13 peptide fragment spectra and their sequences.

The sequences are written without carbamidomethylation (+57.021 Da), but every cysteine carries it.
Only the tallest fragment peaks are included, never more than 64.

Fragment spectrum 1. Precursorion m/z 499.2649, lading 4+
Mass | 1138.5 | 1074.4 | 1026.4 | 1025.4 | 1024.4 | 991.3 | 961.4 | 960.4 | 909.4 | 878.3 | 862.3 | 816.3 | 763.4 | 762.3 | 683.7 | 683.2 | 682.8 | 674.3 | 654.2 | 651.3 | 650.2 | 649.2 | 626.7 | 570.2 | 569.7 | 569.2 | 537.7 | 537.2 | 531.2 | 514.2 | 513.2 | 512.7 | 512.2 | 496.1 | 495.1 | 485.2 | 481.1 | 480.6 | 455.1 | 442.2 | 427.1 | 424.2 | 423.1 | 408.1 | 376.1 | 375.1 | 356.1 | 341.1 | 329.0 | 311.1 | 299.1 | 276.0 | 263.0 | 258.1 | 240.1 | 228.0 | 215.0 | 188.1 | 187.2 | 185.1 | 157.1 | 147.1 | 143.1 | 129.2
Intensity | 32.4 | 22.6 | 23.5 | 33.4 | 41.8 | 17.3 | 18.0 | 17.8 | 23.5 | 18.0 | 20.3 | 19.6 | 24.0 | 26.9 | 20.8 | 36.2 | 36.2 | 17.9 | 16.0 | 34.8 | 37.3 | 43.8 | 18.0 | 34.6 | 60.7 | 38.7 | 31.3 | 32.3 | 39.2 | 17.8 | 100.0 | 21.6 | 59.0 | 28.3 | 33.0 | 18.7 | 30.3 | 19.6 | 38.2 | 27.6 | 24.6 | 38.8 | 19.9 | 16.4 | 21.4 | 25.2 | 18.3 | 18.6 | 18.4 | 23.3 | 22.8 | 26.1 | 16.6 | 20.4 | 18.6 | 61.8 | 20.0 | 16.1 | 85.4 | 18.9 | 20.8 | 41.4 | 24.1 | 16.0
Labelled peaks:
y1	147.1
y2	276.0
y3	375.1
y4	512.2
y5	649.2
y6	762.3
y7	909.4
y7^2	455.1
y8	1024.4
y9^2	569.7
y11^2	654.2
y12^2	682.8
b2	215.0
b6	531.2
b5-18	442.2
a2	187.2
a3 or y2-18	258.1
b6-18 or y8^2	513.2
y8+i	1025.4
Best hit: TLASSAVGGILDM[Oxidation]IHHVEK
P(correct): 99%
Bond coverage: 13 of 18; Taxon: Trichodesmium erythraeum; Precursor neutral mass: 1993.030 Da; Order taken from the database: T1-L2, A3-A6, G9-I10

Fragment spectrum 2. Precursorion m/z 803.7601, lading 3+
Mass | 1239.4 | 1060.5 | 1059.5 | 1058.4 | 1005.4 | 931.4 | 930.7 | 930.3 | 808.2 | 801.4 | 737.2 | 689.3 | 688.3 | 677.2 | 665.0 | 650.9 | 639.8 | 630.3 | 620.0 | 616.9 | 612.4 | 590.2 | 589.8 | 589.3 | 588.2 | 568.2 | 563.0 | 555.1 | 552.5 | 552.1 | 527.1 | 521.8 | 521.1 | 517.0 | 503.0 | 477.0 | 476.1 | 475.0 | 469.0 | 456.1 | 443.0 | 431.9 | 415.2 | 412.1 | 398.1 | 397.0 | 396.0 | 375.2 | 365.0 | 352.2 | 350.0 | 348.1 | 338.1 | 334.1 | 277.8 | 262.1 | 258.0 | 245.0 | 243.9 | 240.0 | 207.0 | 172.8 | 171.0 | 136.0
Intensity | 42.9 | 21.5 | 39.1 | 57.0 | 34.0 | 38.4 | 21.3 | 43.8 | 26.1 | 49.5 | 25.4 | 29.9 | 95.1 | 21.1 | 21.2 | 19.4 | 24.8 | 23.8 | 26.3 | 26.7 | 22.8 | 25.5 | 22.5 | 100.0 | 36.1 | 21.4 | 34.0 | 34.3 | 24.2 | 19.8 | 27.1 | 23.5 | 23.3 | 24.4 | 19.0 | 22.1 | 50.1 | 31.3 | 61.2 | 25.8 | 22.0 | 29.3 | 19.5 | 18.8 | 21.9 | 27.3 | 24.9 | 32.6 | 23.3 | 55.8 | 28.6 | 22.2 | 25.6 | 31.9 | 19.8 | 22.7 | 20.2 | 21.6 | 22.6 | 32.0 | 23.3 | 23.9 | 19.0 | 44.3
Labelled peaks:
y3	375.2
y4	476.1
y5	589.3
y6	688.3
y7	801.4
y8	930.3
y9	1058.4
b4	469.0
b11^2	620.0
b7-17	808.2
a2	207.0
imm(Y)	136.0
y6+i	689.3
y9+i	1059.5
Best hit: AYYAIENVENAIQEIVLTSLR
P(correct): 90%
Bond coverage: 9 of 20; Taxon: Trichodesmium erythraeum; Precursor neutral mass: 2408.258 Da; Order taken from the database: A1-A4, I5-A11, S19-R21

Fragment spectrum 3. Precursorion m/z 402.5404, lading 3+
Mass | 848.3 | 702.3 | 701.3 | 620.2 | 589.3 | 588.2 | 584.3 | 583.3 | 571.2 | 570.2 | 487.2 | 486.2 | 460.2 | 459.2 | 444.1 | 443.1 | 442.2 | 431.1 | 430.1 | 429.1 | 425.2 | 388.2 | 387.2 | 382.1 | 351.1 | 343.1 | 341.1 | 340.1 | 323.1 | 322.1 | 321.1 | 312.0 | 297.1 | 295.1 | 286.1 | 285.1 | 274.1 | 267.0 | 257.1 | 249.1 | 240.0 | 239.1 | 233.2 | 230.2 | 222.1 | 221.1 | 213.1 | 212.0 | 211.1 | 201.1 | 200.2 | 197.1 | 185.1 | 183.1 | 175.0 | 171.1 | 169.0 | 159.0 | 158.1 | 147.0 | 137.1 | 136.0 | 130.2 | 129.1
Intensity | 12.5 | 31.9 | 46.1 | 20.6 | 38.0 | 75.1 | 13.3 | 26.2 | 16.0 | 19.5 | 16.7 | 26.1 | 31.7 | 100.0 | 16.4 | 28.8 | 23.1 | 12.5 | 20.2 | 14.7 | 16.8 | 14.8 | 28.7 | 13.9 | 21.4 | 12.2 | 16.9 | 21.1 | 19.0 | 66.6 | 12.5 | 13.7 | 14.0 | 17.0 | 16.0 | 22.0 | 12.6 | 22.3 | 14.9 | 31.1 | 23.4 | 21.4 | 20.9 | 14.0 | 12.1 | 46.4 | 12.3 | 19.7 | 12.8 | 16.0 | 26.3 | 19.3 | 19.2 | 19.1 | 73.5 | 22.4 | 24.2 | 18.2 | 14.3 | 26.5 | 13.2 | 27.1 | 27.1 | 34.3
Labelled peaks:
y1	175.0
y2	322.1
y3	459.2
y3^2	230.2
y4	588.2
y4^2	295.1
y5	701.3
y5^2	351.1
y6	848.3
y6^2	425.2
b2	257.1
b2^2	129.1
b7^2	443.1
y1-17	158.1
y3-17	442.2
b2-18	239.1
b2-17	240.0
b3-18	340.1
y3+i	460.2
y4+i	589.3
Best hit: QQTFIEHFR
P(correct): 99%
Bond coverage: 7 of 8; Taxon: Trichodesmium erythraeum; Precursor neutral mass: 1204.599 Da; Order taken from the database: none

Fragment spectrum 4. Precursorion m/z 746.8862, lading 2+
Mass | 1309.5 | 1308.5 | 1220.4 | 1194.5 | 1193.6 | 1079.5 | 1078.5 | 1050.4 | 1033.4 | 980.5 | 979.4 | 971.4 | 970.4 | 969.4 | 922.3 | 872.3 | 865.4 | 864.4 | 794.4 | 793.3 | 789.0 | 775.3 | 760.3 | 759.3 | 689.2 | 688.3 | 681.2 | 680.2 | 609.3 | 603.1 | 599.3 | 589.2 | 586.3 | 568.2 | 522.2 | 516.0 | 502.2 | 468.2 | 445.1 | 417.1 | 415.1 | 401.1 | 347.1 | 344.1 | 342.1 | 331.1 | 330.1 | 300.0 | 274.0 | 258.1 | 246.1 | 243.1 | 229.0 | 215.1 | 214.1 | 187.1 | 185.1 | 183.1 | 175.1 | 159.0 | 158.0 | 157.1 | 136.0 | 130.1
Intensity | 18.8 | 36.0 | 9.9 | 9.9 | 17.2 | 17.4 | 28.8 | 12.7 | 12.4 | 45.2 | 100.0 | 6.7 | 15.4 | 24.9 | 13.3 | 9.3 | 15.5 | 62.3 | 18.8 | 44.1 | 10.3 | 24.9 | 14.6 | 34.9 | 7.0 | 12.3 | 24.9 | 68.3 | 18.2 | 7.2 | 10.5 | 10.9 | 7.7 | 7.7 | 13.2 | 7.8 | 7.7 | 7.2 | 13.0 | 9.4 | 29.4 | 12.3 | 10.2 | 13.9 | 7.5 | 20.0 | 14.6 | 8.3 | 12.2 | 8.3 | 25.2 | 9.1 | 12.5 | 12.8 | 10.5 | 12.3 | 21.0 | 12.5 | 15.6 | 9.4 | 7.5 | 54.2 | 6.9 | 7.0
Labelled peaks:
y1	175.1
y2	246.1
y4	522.2
y5	609.3
y6	680.2
y7	793.3
y8	864.4
y9	979.4
y10	1078.5
y11	1193.6
y12	1308.5
b2	185.1
b3	300.0
b4	415.1
b10	971.4
y2-17	229.0
y3-17	342.1
a2	157.1
imm(Y)	136.0
y6+i	681.2
y7+i	794.4
y8+i	865.4
y9+i	980.5
y10+i	1079.5
y11+i	1194.5
y12+i	1309.5
Best hit: AIDDVDAIASYIAR
P(correct): 99%
Bond coverage: 11 of 13; Taxon: Trichodesmium erythraeum; Precursor neutral mass: 1491.758 Da; Order taken from the database: A1-I2, Y11-I12

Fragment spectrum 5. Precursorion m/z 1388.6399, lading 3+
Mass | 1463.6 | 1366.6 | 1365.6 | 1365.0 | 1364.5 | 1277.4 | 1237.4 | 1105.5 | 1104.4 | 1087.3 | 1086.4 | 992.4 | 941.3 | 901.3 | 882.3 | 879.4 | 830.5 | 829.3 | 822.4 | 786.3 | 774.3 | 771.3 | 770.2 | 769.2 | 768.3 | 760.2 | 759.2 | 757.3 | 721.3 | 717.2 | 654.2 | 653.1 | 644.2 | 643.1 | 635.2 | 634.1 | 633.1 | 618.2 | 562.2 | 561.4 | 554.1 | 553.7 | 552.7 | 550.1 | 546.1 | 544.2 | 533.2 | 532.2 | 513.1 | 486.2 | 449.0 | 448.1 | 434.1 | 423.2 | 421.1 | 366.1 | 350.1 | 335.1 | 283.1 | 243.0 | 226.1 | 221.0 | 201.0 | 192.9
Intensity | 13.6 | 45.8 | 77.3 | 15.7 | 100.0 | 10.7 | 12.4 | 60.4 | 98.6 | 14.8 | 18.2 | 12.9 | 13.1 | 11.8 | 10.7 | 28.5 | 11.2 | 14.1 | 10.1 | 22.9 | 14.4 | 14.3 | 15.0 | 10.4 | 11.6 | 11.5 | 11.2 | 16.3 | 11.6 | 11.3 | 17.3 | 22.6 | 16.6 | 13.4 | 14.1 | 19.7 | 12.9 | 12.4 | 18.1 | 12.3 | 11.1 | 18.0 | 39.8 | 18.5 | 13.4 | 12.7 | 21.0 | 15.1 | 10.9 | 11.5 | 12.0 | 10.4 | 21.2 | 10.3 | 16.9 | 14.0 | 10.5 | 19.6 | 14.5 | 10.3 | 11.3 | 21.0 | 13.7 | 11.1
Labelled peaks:
y3	335.1
y4	434.1
y5	533.2
y7	721.3
y8	822.4
y9	879.4
y11	1104.4
y11^2	552.7
y13	1364.5
y14	1463.6
b2	221.0
b3	350.1
b4	421.1
b5	550.1
b21^2	1237.4
b5-18	532.2
b7-18	759.2
b7-17	760.2
a2	192.9
y11+i	1105.5
Best hit: GYEAEINSYTDSYEYLQNFGENIVPYPQGTSTVVGMK
P(correct): 90%
Bond coverage: 14 of 36; Taxon: Trichodesmium erythraeum; Precursor neutral mass: 4162.898 Da; Order taken from the database: G1-Y2, I6-E21, N22-I23, P25-Y26, P27-Q28, S31-T32, G35-K37

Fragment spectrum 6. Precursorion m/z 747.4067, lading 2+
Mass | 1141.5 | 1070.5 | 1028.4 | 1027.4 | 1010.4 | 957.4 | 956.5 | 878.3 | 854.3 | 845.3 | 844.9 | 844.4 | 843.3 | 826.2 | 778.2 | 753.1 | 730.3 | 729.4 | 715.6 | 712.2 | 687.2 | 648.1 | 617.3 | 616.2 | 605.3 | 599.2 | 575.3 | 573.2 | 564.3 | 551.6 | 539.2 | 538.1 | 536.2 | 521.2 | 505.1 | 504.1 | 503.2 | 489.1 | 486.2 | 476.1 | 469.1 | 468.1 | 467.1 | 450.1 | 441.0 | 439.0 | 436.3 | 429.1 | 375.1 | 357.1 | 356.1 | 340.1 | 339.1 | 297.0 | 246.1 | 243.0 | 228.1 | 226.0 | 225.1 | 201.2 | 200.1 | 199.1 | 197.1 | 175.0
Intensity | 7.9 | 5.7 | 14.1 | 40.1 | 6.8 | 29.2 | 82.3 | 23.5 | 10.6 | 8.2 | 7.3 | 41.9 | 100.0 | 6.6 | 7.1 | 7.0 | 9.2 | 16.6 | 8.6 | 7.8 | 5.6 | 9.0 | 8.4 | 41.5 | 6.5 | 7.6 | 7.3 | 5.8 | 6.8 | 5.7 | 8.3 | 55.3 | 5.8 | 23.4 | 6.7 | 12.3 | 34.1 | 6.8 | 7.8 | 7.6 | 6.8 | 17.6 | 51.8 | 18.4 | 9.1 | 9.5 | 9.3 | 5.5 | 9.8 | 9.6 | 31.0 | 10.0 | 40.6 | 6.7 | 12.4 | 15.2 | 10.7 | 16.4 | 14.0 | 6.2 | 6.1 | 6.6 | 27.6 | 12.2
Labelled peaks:
y1	175.0
y2	246.1
y3	375.1
y4	503.2
y5	616.2
y6	729.4
y7	843.3
y8	956.5
y9	1027.4
b2	225.1
b3	339.1
b4	467.1
b5	538.1
b8	878.3
y2-18	228.1
y4-17	486.2
y5-17	599.2
y6-18^2	356.1
y9-17	1010.4
b4-17	450.1
b5-17	521.2
a2	197.1
b4+i	468.1
y4+i	504.1
b5+i	539.2
y5+i	617.3
y6+i	730.3
y7+i	844.4
y8+i	957.4
y9+i	1028.4
Best hit: [Gln->pyro-Glu]-QINQAINLIQEAR
P(correct): 99%
Bond coverage: 11 of 12; Taxon: Trichodesmium erythraeum; Precursor neutral mass: 1492.799 Da; Order taken from the database: Q1-I2

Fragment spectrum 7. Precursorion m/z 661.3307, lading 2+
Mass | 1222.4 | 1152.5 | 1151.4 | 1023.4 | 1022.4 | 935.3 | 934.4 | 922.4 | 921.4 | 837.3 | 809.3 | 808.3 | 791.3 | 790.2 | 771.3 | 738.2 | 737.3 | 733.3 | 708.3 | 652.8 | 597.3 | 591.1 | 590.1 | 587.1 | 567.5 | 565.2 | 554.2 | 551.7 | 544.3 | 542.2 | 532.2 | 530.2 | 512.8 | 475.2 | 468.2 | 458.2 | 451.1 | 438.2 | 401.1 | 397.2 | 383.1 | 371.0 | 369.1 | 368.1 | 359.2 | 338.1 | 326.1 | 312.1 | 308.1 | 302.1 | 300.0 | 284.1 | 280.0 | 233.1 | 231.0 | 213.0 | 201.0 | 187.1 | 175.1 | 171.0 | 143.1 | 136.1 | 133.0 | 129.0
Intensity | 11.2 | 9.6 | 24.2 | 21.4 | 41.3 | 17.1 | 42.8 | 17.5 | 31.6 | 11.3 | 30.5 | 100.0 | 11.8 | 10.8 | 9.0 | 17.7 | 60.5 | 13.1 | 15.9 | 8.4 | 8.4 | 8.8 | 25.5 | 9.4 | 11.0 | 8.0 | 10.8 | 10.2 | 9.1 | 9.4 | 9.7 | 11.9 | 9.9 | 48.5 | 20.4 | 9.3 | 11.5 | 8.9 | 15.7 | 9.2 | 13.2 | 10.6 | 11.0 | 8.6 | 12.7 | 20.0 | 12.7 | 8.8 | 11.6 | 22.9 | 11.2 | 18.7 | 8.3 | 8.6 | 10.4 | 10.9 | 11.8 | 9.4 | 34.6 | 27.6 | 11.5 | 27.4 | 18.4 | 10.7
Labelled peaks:
y1	175.1
y2	312.1
y3	475.2
y4	590.1
y5	737.3
y5^2	369.1
y6	808.3
y7	921.4
y8	1022.4
y9	1151.4
y10	1222.4
b2	171.0
b3	300.0
b4	401.1
y3-17	458.2
y6-18	790.2
y6-17	791.3
b4-18	383.1
b10-18^2	565.2
a2	143.1
imm(Y)	136.1
y4+i	591.1
y5+i	738.2
y6+i	809.3
y7+i	922.4
y8+i	1023.4
y9+i	1152.5
Best hit: VAETLAFDYHR
P(correct): 99%
Bond coverage: 10 of 10; Taxon: Trichodesmium erythraeum; Precursor neutral mass: 1320.647 Da; Order taken from the database: none

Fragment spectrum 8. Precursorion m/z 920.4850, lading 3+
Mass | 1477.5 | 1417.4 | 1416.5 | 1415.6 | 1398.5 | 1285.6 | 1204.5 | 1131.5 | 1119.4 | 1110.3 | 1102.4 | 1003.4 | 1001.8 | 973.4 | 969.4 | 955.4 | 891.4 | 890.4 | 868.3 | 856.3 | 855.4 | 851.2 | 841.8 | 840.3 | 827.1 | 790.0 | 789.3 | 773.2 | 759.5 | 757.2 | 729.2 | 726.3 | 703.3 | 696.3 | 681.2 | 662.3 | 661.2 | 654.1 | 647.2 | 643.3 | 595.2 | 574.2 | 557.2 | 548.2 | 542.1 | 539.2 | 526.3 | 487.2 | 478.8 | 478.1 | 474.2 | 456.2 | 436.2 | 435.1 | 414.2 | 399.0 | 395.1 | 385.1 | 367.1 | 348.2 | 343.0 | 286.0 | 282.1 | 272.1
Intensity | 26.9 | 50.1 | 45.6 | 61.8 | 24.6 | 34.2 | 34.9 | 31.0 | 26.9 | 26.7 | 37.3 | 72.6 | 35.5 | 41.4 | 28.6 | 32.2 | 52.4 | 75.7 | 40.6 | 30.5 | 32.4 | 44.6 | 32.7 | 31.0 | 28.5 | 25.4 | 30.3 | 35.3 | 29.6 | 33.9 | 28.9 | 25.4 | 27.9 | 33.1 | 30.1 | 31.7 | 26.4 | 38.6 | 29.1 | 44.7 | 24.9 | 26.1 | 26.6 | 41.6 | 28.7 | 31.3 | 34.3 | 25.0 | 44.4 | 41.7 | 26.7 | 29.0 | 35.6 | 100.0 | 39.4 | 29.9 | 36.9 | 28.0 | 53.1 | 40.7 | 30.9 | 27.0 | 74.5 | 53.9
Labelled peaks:
y3	348.2
y4	435.1
y5	548.2
y6	661.2
y7	789.3
y7^2	395.1
y8	890.4
y9	1003.4
y13	1415.6
b9	973.4
b9^2	487.2
b10	1102.4
b9-18	955.4
y4+i	436.2
y8+i	891.4
y13+i	1416.5
Best hit: LLLCSDGLTEELPDSIITQLLSSNK
P(correct): 90%
Bond coverage: 10 of 24; Taxon: Trichodesmium erythraeum; Precursor neutral mass: 2758.433 Da; Order taken from the database: L1-T9, E11-L12, P13-I16, S23-K25

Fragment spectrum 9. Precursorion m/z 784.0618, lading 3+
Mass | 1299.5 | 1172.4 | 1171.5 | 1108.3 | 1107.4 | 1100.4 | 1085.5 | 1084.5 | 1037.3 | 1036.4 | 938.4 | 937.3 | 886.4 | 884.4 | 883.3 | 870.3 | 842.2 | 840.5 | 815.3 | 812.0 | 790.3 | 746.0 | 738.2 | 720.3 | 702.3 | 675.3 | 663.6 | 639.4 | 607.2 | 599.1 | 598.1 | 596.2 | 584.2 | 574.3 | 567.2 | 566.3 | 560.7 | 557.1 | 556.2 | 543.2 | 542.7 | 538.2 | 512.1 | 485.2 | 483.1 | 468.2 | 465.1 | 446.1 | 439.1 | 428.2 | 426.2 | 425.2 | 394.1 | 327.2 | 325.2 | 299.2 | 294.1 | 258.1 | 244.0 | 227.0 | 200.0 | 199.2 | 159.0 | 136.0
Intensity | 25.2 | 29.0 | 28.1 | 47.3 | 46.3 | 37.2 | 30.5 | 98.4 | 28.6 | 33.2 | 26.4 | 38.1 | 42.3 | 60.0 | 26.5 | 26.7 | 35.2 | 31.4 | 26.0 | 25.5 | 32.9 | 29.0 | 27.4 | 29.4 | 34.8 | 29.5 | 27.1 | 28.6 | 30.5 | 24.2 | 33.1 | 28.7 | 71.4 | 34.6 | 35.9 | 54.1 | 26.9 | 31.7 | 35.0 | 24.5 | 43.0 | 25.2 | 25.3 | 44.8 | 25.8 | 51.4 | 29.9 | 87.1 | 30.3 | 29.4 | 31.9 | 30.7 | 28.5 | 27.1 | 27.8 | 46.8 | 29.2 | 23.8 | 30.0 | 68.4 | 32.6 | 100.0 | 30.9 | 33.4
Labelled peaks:
y4	446.1
y5	574.3
y6	675.3
y7	790.3
y8	937.3
y9	1100.4
y10	1171.5
y17^2	884.4
b3	299.2
b4	485.2
b5	584.2
b7	738.2
y4-18	428.2
b4-17	468.2
b5-18	566.3
b7-18	720.3
imm(Y)	136.0
imm(W)	159.0
y8+i	938.4
Best hit: QAVWVPGLGSAIAYM[Oxidation]DTQDIAK
P(correct): 99%
Bond coverage: 11 of 21; Taxon: Trichodesmium erythraeum; Precursor neutral mass: 2349.164 Da; Order taken from the database: Q1-V3, P6-G7, L8-I12, D19-K22

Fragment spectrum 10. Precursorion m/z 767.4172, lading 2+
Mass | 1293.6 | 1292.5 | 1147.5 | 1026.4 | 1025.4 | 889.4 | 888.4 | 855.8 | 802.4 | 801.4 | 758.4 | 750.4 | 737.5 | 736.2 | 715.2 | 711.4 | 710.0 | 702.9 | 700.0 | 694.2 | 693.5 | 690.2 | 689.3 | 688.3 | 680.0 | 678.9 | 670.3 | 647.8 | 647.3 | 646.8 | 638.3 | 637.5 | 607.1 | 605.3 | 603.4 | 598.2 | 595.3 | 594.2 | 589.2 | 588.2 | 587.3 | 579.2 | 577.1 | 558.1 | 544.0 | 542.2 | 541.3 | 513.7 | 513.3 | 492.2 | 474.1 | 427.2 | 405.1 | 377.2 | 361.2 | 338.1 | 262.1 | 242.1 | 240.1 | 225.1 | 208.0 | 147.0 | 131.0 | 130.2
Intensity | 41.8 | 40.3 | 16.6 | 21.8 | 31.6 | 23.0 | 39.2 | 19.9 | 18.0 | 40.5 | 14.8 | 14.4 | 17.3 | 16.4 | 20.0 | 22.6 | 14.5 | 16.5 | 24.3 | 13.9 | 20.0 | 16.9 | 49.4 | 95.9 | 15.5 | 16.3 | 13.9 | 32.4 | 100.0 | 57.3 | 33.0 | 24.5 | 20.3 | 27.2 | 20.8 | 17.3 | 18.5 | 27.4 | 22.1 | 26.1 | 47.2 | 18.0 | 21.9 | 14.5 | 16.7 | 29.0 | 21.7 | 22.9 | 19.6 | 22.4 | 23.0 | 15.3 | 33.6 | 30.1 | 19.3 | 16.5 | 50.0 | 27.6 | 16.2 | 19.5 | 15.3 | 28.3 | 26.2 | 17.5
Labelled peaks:
y1	147.0
y2	262.1
y3	361.2
y6	688.3
y7	801.4
y8	888.4
y9	1025.4
y9^2	513.3
y11^2	598.2
y12	1292.5
y12^2	647.3
b2	242.1
b11^2	587.3
y6-18	670.3
b2-17	225.1
b5-17	492.2
p-18^2	758.4
y6+i	689.3
y7+i	802.4
y8+i	889.4
y9+i	1026.4
Best hit: LQPGLHSIPTEVDK
P(correct): 99%
Bond coverage: 9 of 13; Taxon: Trichodesmium erythraeum; Precursor neutral mass: 1532.820 Da; Order taken from the database: L1-Q2, G4-L5, P9-E11

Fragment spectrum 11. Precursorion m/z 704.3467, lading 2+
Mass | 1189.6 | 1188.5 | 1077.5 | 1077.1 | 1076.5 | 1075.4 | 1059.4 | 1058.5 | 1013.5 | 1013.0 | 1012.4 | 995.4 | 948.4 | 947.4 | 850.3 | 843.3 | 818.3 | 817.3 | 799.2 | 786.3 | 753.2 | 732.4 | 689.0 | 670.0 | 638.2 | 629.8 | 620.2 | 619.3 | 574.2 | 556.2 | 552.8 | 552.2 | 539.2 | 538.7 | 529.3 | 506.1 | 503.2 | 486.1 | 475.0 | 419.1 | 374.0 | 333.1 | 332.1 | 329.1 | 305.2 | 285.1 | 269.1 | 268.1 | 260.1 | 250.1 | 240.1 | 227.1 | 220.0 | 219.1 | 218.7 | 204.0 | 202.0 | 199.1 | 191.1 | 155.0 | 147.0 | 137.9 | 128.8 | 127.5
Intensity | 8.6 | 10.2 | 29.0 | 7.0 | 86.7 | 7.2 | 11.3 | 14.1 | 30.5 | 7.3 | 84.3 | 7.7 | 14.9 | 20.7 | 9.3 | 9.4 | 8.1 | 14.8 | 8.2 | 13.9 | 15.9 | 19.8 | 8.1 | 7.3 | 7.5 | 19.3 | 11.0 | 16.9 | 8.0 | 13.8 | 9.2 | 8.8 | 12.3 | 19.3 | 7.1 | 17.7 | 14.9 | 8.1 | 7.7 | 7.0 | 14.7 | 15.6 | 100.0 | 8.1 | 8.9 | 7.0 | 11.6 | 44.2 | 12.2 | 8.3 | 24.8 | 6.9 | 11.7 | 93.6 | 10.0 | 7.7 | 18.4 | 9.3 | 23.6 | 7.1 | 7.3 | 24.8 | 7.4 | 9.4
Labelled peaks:
y1	147.0
y2	260.1
y4	503.2
y7	850.3
y9	1076.5
y9^2	538.7
b2	219.1
b3	332.1
y4-17	486.1
y9-18	1058.5
a2	191.1
y9-18+i	1059.4
Best hit: M[Oxidation]AIPEM[Oxidation]TVQDLK
P(correct): 99%
Bond coverage: 6 of 11; Taxon: Trichodesmium erythraeum; Precursor neutral mass: 1406.679 Da; Order taken from the database: M1-A2, P4-E5, M6-V8, Q9-D10

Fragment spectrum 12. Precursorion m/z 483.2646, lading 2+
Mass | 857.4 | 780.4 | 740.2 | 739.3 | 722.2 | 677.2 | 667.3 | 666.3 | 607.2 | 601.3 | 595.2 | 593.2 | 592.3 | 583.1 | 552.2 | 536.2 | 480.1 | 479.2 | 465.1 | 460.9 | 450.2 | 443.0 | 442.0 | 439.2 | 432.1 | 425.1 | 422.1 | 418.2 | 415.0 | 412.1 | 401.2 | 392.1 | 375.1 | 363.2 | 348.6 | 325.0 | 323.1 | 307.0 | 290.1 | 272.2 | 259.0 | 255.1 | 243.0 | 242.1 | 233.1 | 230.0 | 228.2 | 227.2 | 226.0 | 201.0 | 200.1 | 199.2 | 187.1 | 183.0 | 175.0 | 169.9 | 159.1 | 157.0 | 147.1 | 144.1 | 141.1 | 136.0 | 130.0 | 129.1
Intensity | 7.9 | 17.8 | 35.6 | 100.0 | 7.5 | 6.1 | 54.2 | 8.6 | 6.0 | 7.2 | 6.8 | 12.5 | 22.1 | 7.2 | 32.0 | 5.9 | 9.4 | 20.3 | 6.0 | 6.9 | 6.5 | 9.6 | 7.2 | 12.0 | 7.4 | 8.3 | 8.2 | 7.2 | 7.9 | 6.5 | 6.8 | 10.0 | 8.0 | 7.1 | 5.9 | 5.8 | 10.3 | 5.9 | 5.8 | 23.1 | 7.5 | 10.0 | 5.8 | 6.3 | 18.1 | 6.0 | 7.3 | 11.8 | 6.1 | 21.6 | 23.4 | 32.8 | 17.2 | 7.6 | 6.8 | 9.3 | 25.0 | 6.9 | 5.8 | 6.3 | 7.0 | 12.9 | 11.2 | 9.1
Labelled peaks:
y1	175.0
y3	392.1
y4	479.2
y5	592.3
y6	739.3
b2	227.2
y1-18	157.0
y3-17	375.1
y6-17	722.2
a2	199.2
y6+i	740.2
Best hit: LIFLSGCR
P(correct): 98%
Bond coverage: 5 of 7; Taxon: Trichodesmium erythraeum; Precursor neutral mass: 964.515 Da; Order taken from the database: G6-C7

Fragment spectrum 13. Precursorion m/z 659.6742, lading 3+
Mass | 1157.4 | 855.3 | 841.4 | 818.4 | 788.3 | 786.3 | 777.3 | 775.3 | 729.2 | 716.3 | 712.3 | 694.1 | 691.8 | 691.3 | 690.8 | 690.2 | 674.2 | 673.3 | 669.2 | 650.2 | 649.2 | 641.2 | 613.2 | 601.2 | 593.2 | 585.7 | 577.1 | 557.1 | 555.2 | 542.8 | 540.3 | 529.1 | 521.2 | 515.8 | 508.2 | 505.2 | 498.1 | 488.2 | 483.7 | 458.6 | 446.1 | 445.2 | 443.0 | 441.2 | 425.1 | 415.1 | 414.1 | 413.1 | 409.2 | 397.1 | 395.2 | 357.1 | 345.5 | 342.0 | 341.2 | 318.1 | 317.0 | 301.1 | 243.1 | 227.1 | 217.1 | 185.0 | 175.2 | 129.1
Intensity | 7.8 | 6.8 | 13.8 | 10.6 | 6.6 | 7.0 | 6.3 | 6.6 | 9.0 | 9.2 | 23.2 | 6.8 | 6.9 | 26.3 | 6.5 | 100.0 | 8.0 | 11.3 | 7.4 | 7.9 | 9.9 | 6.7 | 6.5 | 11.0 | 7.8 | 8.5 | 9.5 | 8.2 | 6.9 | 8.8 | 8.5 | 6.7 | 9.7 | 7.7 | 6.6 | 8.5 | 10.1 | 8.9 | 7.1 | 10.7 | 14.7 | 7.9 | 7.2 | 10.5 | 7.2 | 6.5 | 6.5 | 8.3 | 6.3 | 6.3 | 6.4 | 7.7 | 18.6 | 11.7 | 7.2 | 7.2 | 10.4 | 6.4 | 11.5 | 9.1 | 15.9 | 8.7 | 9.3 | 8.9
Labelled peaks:
y1	175.2
y3	317.0
y4	446.1
y5	593.2
y6	690.2
y6^2	345.5
y14^2	669.2
b4	413.1
b6	641.2
b7	712.3
b11^2	515.8
y6-17	673.3
y7-17	786.3
b4-18	395.2
b5-18	508.2
b8-18	841.4
Best hit: TPTILDAFGGGGSIPFEAAR
P(correct): 90%
Bond coverage: 9 of 19; Precursor neutral mass: 1976.001 Da; Order taken from the database: T1-I4, L5-D6, F8-G11, G12-I14

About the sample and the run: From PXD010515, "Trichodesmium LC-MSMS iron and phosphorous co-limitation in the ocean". The specimen is from Trichodesmium erythraeum IMS101. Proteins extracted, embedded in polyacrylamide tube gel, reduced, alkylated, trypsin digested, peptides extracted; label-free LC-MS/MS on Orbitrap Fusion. Conditions of this sample: strain: IMS101. Digestion: trypsin. Instrument: Orbitrap Fusion. MS2 resolution: low (0.5 m/z tolerance).